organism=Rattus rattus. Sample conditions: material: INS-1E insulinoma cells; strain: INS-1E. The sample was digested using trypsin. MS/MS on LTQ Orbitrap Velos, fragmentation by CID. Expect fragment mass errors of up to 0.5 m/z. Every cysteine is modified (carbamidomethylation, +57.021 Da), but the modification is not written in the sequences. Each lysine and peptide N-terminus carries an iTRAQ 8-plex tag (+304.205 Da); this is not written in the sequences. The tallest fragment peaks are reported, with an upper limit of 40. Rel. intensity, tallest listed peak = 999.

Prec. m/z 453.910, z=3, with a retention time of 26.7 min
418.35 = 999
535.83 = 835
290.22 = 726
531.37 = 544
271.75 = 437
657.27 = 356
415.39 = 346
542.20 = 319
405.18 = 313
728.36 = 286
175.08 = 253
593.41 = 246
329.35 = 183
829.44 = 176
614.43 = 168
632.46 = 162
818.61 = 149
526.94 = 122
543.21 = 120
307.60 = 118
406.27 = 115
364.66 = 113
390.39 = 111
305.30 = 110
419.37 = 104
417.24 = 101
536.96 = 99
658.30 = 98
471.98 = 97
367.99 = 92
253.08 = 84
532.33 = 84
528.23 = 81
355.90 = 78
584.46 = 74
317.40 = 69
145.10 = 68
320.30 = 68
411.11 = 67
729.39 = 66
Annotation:
175.08,y1 +R
290.22,y2 +D
405.18,y3 +D
542.20,y4 +H
271.75,y4^2
657.27,y5 +D
329.35,y5^2
728.36,y6 +A
364.66,y6^2
829.44,y7 +T
415.39,y7^2
471.98,y8^2 +L
418.35,b1 +L
531.37,b2 +L
632.46,b3 +T
818.61,b5 +AD
535.83,b7^2 +HD
593.41,b8^2 +D
320.30,y5-18^2
355.90,y6-18^2
614.43,b3-18
526.94,b7-18^2
584.46,b8-18^2
390.39,a1
406.27,y3 13C
419.37,b1 13C
532.33,b2 13C
543.21,y4 13C
658.30,y5 13C
729.39,y6 13C
Proposed peptide: LLTADHDDR
Confidence in the match: 0.99
Runners-up: n/a
Molecular formula: C50[13C]7H94N17[15N]O20
Monoisotopic mass: 1358.7097 Da
Explained intensity: 90%
Bonds covered: 8 of 8
Protein: Prolyl endopeptidase (Prep, O70196)
Location: 635-643
Precursor neutral mass: 1358.708 Da
Residues the ladder does not order: none